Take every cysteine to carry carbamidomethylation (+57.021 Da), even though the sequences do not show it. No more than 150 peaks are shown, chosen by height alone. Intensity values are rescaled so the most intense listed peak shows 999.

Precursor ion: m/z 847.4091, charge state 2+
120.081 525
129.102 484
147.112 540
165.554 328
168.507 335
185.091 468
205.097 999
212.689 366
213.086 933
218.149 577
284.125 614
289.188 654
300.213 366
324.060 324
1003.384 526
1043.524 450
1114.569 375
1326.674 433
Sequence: FGVPDASQEM[Oxidation]VEVAAK
Match confidence: 90%
Molecular formula: C73H116N18O26S | Calculated monoisotopic mass: 1692.8029 Da | Intensity explained: 51% | Bonds covered: 4 of 15 | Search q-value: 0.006 | From protein: ABC transporter, ATP-binding/permease protein (SP_2073, A0A0H2US37) | Location: 445-460 | Neutral mass: 1692.804 Da
Peak assignments: y1 147.112, y2 218.149, y3 289.188, b2 205.097, y1-H2O 129.102, y11-CH4SO 1114.569, internal-PDA 284.125, Imm-F 120.081

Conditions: The biological source of the sample is Streptococcus pneumoniae TIGR4. Recorded for this sample: strain: TIGR4; material: purified 70S ribosome; genotype: wild type; extract: in-gel trypsin digest, three gel slices. The digestion used trypsin. The instrument was Q Exactive HF.